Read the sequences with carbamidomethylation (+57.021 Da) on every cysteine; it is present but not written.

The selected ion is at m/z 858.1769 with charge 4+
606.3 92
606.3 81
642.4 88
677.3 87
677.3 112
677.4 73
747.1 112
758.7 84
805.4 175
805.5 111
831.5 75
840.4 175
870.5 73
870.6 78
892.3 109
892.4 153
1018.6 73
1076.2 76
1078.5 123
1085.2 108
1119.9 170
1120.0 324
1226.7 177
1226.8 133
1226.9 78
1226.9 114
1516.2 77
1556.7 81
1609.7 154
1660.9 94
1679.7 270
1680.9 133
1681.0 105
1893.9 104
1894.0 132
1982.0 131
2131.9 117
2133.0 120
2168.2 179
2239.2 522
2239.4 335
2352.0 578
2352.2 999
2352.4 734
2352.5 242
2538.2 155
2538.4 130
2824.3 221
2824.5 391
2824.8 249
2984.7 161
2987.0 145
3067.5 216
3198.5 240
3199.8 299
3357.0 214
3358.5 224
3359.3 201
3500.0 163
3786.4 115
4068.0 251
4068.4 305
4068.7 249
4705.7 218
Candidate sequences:
  LNVKPESVQAYVAGEHGDSSVAIWSQANIM[+15.9949]GR - fairly high
Modified residues: oxidation on M30; Chemical formula: C148H233N43O49S; Mass error: +0.1 ppm; Bonds covered: 9 of 31
Interpreted peaks: y5 606.3 | y6 677.3 | b22³⁺ 747.1 | y7 805.4 | b25-NH3³⁺ 870.5 | y8 892.4 | y9 1078.5 | b22²⁺ 1120.0 | b19 1982.0 | b21 2168.2 | b22 2239.2 | b23 2352.2 | b24 2538.2 | b27 2824.5 | b30 3198.5

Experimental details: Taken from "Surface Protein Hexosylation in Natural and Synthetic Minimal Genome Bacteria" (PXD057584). Organisms in this study: Mycoplasmoides genitalium G37 and Mycoplasma mycoides subsp. capri str. GM12. Recorded for this sample: strain: JCVI-Syn3A; material: membrane-enriched cell fraction; genotype: synthetic minimal genome; medium: SP4 medium with 3 mg/mL maltose; time: stationary phase; extract: trypsin/Lys-C digest, C18 cleanup. Digestion protease: trypsin. Instrument | LTQ Orbitrap Velos Pro. Expect fragment mass errors of up to 0.5 m/z.